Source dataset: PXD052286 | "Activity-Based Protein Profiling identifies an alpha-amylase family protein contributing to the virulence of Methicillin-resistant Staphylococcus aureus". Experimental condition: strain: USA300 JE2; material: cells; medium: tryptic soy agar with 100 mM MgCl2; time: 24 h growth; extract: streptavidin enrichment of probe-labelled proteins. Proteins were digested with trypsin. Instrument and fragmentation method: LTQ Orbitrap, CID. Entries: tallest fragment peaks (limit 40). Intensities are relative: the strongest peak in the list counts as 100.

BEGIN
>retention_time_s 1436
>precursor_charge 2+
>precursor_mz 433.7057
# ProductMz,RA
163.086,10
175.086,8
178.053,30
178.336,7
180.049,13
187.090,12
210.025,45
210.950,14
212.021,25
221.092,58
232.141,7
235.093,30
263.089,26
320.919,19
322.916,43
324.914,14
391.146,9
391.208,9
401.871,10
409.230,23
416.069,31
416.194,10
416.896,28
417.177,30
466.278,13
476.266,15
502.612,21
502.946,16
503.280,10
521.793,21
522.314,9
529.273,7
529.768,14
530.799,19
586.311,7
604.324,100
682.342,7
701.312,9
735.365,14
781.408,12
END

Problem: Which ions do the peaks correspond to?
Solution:
y2 232.14
a2 235.09
b2 263.09
b4 391.15
y4 476.27
y6 604.32
y7 735.37

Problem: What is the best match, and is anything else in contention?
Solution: MMGAMLGR [fairly confident, 95%]